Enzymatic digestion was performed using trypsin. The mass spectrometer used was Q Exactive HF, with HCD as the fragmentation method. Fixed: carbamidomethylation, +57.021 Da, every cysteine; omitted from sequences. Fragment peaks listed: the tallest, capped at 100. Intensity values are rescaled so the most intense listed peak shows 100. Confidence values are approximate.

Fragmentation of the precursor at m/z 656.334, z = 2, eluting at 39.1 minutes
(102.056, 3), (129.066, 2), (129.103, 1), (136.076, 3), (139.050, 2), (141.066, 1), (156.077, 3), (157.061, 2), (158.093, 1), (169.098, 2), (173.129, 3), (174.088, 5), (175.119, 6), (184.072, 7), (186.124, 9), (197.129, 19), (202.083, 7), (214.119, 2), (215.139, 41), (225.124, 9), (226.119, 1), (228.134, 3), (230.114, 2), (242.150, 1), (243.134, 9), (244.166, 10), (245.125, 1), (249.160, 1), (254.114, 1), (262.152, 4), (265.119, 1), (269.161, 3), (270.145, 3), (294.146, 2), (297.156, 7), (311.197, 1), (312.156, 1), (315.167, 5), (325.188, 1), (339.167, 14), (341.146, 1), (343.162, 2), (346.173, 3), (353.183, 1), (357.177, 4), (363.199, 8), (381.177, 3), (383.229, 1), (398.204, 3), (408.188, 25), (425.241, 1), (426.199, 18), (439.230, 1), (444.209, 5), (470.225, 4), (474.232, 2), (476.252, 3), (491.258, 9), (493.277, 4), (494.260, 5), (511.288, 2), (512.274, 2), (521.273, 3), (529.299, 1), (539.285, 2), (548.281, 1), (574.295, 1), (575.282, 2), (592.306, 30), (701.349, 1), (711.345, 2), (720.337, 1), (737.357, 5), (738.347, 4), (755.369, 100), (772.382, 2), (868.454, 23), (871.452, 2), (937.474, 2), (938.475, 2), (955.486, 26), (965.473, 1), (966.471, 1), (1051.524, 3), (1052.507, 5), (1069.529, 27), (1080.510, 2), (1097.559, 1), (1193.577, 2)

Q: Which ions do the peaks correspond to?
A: y6 755.37; a2 215.14; y5 592.31; y9 1069.53; y8 955.49; y7 868.45; b4-H2O 426.20; b3-H2O 339.17; b2-H2O 225.12; b2 243.13; y4 491.26; y3 363.20; int(NS) 202.08; int(NS-H2O) 184.07; int(LNS-H2O) 297.16; y1 175.12; y6-H2O 737.36; int(LNS) 315.17; y9-NH3 1052.51; b4 444.21; int(NS-CO) 174.09; b3 357.18; y6-NH3 738.35; y2 262.15; a1 102.06; Imm-Y 136.08; int(LN) 228.13; y3-NH3 346.17; y9-H2O 1051.52; b5-H2O 539.29; y8-H2O 13C 938.48; y5-NH3 575.28; y4-NH3 474.23; y8-H2O 937.47; int(TQ) 230.11; y5-H2O 574.30; y2-NH3 245.13; y1-NH3 158.09; int(YT) 265.12

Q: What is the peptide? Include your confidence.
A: {"ELNSIYTQTSR": "90%"}

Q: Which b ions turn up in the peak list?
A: b2, b3 and b4.

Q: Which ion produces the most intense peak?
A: For m/z 755.369, the assignment is y6: the last 6 residues (YTQTSR), charge 1+.